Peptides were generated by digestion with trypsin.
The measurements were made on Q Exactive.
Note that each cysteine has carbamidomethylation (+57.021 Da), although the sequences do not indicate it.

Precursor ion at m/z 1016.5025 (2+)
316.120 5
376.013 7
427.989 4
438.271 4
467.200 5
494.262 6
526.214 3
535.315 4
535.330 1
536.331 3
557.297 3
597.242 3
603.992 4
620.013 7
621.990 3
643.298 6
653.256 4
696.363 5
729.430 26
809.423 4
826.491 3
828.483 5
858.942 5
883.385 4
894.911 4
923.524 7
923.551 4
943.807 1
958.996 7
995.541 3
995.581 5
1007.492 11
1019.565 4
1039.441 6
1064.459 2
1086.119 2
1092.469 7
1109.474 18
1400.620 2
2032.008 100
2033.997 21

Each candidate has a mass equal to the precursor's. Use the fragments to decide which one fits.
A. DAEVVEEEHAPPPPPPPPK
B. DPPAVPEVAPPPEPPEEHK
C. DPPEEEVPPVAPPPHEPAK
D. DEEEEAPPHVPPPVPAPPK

The answer is A. Totals of matched b and y ions: 13 for A, 1 for B, 1 for C and 2 for D.

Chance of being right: 0.99
Peak labels: 316.120 b3, 438.271 y4, 535.330 y5, 643.298 b6, 729.430 y7, 809.423 y15^2+, 826.491 y8, 858.942 y16^2+, 883.385 b8-H2O, 894.911 b17^2+, 923.524 y9, 958.996 y18^2+, 1007.492 parent-H2O^2+, 1109.474 b10, 1400.620 b13, 2032.008 parent